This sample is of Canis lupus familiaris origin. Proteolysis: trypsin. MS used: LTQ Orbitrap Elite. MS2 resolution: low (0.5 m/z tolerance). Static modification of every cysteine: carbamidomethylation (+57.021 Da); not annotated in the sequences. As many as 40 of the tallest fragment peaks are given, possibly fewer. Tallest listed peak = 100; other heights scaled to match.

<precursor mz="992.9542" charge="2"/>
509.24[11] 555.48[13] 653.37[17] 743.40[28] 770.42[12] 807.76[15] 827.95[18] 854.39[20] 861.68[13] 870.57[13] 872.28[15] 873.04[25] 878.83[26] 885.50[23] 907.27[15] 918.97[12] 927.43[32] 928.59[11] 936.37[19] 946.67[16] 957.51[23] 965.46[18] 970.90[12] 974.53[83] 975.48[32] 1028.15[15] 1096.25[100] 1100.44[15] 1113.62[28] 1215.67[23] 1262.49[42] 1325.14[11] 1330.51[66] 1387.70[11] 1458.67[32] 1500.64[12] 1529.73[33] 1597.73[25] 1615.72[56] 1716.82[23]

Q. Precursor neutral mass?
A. 1983.894 Da, from (m/z − 1.00728) × 2.

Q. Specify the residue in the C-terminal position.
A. L/I, leucine or isoleucine.

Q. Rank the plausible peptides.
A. LDNLAKDDLDEEEDTHL - 99%

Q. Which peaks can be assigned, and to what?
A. [(509.24, "b5-H2O"), (743.40, "y6"), (770.42, "b7"), (854.39, "y7-H2O"), (885.50, "b8"), (927.43, "b16²⁺ or y16-H2O²⁺"), (1100.44, "y9"), (1113.62, "b10"), (1215.67, "y10"), (1330.51, "y11"), (1458.67, "y12"), (1500.64, "b13"), (1529.73, "y13"), (1597.73, "b14-H2O"), (1615.72, "b14"), (1716.82, "b15")]